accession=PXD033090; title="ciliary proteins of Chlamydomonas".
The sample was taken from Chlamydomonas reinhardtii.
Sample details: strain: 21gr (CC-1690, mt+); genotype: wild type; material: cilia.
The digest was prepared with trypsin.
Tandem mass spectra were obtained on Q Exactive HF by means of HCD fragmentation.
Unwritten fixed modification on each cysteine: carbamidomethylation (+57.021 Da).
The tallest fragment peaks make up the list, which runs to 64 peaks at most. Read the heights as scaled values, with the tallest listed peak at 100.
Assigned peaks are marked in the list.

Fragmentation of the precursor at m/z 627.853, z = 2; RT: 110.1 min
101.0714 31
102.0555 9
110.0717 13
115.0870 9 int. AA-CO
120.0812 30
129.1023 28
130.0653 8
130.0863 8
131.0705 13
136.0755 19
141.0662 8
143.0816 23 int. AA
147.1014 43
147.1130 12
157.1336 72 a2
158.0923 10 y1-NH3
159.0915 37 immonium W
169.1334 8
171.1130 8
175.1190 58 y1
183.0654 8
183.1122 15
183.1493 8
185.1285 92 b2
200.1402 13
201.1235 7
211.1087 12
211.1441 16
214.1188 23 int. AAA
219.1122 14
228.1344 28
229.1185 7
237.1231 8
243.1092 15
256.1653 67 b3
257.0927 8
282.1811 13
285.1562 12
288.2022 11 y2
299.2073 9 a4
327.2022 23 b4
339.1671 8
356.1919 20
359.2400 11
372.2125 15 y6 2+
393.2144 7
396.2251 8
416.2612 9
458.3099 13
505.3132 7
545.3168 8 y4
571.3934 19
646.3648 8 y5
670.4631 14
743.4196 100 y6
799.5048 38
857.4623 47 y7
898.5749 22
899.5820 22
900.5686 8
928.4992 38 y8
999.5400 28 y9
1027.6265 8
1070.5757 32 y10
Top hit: ALAAANPTAWLR
Reliability: 99%
Mods: none
Molecular formula: C57H91N17O15
Matched intensity: 53%
From protein: Polycystin cation channel PKD1/PKD2 domain-containing protein (CHLRE_12g539650v5, A0A2K3D706)
Position in protein: 3021-3032
Organism: Chlamydomonas reinhardtii
Observed mass: 1253.691 Da
Order not fixed by the main ion series: A1-L2, A9-W10
Further peaks fit a co-eluting peptide: LNQVEVIVALR (2+, m/z 627.38): b2 228.13, b3 356.19, y3 359.24, y4 458.31, y5 571.39, y6 670.46, y7 799.50, y8 898.57